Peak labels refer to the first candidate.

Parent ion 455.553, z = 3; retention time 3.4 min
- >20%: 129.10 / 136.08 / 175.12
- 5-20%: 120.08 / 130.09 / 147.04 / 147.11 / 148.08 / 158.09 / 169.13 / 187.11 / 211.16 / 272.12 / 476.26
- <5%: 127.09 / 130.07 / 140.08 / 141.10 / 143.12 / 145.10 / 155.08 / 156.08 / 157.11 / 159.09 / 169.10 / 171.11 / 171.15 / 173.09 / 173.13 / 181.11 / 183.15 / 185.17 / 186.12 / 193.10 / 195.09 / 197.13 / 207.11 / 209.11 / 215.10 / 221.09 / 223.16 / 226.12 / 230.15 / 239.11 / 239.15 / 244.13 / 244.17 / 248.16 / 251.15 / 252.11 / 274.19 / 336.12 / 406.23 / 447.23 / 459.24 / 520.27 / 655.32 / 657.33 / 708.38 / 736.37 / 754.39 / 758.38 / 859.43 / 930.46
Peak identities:
y(1)-H2O 129.10
y(1)-NH3 130.09
Y immonium 136.08
y(1) 147.11
a(2) 193.10
b(2) 221.09
y(2)-H2O 230.15
y(2) 248.16
int. GDV 272.12
b(3) 336.12
y(4) 406.23
y(5) 520.27
y(6) 657.33
y(7) 758.38
y(8) 859.43
y(9) 930.46
Call: YGDVATTHNSATK
Posterior probability: 99%
Mods: none | Molecular formula: C57H89N17O22 | Monoisotopic mass: 1363.6368 Da | Bonds covered: 10 of 12 | Observed mass: 1363.637 Da | Order not fixed by the main ion series: Y1-G2, S10-A11

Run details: Sample conditions: organism: wastewater treatment plant microbial community; extract: total protein, tryptic peptides. Enzymatic digestion was performed using trypsin. Fragmentation was carried out by HCD, with Q Exactive Plus as the instrument.